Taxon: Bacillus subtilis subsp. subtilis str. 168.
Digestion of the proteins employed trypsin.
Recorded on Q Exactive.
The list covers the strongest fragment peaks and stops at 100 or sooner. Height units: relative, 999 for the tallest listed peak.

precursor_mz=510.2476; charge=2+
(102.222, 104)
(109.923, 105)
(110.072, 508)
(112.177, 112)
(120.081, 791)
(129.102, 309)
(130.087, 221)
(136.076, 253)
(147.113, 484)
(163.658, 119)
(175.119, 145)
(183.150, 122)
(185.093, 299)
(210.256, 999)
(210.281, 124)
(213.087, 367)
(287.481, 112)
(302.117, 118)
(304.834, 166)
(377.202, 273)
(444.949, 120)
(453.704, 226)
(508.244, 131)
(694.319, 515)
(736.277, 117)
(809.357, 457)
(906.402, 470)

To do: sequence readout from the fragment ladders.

Precursor neutral mass is 1018.481 Da (m/z 510.2476, charge state 2+).

Beginning at water plus a proton (19.018), read the y ions from the C-terminus:
y1 147.113: +128.095 = K
y3 377.202: +230.089 = tentatively E + T, or M + V, order unknown
y4 508.244: +131.042 = M
y5 694.319: +186.075 = W
y6 809.357: +115.038 = D
y7 906.402: +97.045 = P
MH+ exceeds the last y ion by 113.09, corresponding to L/I

Together the steps give LPDWM[230.089 Da]K, with each open stretch written as its mass. L = Leu or Ile.

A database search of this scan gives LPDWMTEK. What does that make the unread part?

TE weighs 230.090, for the gap of 230.089.
The peptide's calculated mass is 1018.479 Da.

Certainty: high, 99%
Identified fragments:
694.319,y5
147.113,y1
906.402,y7
809.357,y6
129.102,y1-H2O
377.202,y3
453.704,y7++
130.087,y1-NH3
508.244,y4
183.150,a2